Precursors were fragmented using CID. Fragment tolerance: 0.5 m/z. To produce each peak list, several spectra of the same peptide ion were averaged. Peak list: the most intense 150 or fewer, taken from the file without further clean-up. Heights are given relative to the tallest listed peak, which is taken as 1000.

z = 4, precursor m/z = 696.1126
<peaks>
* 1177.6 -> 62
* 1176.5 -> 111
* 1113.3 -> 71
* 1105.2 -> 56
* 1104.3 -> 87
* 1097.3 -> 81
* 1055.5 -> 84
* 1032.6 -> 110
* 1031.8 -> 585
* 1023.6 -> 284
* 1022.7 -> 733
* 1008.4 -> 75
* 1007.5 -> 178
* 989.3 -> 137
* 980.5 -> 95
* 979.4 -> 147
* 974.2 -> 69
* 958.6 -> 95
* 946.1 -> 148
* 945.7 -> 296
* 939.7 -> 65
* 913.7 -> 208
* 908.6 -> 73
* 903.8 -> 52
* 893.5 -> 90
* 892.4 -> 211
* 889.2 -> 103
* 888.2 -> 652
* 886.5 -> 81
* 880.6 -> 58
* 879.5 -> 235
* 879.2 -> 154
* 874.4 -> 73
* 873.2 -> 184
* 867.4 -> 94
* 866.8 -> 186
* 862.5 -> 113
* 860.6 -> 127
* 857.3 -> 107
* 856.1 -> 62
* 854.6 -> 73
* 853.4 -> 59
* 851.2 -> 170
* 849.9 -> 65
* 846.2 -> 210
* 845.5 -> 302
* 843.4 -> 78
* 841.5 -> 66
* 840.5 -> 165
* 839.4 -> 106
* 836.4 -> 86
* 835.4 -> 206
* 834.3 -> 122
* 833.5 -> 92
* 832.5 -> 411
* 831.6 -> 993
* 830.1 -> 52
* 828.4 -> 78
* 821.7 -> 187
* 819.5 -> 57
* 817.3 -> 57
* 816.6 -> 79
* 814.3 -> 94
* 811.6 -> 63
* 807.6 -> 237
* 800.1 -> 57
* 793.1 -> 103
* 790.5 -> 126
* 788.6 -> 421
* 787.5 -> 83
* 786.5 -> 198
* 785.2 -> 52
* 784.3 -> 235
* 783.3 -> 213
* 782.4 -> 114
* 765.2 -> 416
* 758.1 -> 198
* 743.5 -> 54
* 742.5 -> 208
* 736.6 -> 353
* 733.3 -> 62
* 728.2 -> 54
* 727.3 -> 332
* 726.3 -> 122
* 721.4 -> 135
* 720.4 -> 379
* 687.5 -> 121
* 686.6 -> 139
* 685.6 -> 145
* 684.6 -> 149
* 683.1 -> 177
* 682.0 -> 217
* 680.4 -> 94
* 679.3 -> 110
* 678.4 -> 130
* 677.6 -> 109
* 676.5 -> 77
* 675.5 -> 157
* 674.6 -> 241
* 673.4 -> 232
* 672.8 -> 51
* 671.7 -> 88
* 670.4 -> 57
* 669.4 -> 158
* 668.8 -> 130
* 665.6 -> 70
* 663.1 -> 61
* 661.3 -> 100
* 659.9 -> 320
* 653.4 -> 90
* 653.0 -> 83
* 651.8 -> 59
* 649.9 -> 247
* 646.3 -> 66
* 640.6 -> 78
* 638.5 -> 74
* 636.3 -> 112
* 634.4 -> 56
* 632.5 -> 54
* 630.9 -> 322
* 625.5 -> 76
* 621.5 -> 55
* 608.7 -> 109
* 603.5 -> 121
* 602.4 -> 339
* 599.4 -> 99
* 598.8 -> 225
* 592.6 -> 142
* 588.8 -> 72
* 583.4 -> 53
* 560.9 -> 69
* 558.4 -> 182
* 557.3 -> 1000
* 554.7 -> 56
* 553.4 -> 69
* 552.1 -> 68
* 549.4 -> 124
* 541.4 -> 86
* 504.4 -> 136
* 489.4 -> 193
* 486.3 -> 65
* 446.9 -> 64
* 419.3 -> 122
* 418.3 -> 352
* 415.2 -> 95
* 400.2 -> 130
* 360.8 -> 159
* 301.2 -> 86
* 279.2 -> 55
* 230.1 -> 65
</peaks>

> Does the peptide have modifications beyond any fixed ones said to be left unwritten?
The answer is no.

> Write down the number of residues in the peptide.
Length: 24 residues.

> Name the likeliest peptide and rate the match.
1) AINFHLDFFAKPIFIDGDYPDVVK [99%]

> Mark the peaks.
557.3: y5 | 831.6: b14++ | 1022.7: b18-H2O++ | 888.2: b15++ | 1031.8: b18++ | 720.4: y6 | 418.3: y7++ or a4 | 630.9: b16+++ | 945.7: b16++ | 892.4: y8 | 835.4: y7 | 758.1: b13++ | 558.4: y5 13C | 1007.5: y9 | 721.4: y6 13C | 678.4: b6-H2O | 1176.5: b10 | 958.6: b8 | 893.5: y8 13C | 836.4: y7 13C | 653.0: b11++ | 1008.4: y9 13C | 1113.3: b19++ | 974.2: b17++ | 811.6: b7 | 1177.6: b10 13C | 583.4: b5

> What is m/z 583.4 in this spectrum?
The peak at m/z 583.4 comes from b5, that is, the first 5 residues (AINFH), charge 1+.